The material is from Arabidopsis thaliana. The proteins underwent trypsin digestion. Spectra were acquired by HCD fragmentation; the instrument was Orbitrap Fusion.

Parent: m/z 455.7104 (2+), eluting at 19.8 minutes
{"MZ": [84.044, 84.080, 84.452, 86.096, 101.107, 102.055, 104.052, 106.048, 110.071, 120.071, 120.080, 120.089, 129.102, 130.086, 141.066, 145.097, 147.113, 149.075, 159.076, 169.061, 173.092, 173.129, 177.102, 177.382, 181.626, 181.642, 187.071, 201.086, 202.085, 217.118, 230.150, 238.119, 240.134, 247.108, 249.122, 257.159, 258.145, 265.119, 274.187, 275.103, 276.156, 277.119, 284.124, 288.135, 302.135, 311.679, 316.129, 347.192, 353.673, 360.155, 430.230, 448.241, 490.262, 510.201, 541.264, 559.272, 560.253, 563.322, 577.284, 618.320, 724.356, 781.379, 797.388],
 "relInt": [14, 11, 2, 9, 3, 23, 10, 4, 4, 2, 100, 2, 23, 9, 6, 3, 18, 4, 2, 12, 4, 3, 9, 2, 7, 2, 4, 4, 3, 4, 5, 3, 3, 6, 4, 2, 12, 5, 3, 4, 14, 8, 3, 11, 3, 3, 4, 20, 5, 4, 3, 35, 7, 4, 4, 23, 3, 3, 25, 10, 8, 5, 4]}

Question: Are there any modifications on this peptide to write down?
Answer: No, none to report.

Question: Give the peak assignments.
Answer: 147.113 [y1 +K], 276.156 [y2 +E], 347.192 [y3 +A], 448.241 [y4 +T], 577.284 [y5 +E], 724.356 [y6 +F], 781.379 [y7 +G], 187.071 [b2 +EG], 129.102 [y1-H2O], 130.086 [y1-NH3], 258.145 [y2-H2O], 430.230 [y4-H2O], 559.272 [y5-H2O], 560.253 [y5-NH3], 353.673 [y6-H2O++], 169.061 [b2-H2O], 316.129 [b3-H2O], 102.055 [a1], 159.076 [a2], 145.097 [internal TA-CO], 173.092 [internal TA], 201.086 [internal AE], 249.122 [internal FE-CO], 277.119 [internal FE], 284.124 [internal ETA-H2O], 302.135 [internal ETA], 84.044 [E-H2O immonium], 84.080 [K-NH3 immonium], 101.107 [K immonium], 120.080 [F immonium]

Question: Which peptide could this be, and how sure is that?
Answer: EGFETAEK (99%)

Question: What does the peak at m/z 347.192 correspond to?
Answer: The m/z 347.192 peak is y3, meaning the last 3 residues (AEK), charge 1+.

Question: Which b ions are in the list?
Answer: b2.